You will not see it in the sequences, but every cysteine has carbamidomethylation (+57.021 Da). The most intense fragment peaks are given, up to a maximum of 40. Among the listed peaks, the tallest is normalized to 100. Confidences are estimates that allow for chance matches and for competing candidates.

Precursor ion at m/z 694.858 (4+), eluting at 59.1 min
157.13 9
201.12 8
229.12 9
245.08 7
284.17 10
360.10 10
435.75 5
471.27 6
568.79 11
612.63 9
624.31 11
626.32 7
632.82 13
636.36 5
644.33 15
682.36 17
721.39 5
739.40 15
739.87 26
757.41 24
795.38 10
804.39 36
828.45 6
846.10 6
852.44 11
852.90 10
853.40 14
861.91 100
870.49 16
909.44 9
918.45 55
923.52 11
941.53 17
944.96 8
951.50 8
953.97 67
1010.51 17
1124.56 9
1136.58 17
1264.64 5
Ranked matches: {"AGLSSIDLLALDEDVQGQVSESHKHK": 0.99}
PTMs: none | Chemical formula: C118H194N34O43 | Protein: Zinc finger protein sdc-3 (sdc-3, P34706) | Taxon: Caenorhabditis elegans | Precursor neutral mass: 2775.403 Da
Peak annotations: 284.17 is y2; 852.44 is y7; 951.50 is y8; 1136.58 is y10; 568.79 is y10++; 1264.64 is y11; 632.82 is y11++; 682.36 is y12++; 739.87 is y13++; 804.39 is y14++; 861.91 is y15++; 918.45 is y16++; 612.63 is y16+++; 953.97 is y17++; 1010.51 is y18++; 1124.56 is y20++; 644.33 is b7; 757.41 is b8; 870.49 is b9; 941.53 is b10; 624.31 is y11-NH3++; 795.38 is y14-H2O++; 852.90 is y15-H2O++; 853.40 is y15-NH3++; 909.44 is y16-H2O++; 944.96 is y17-H2O++; 626.32 is b7-H2O; 739.40 is b8-H2O; 923.52 is b10-H2O; 201.12 is internal LS; 229.12 is internal ID; 245.08 is internal DE; 360.10 is internal DED

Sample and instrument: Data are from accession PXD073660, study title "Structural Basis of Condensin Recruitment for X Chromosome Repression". Sample species: Caenorhabditis elegans. Proteins were digested with trypsin. These spectra were measured on Orbitrap Ascend.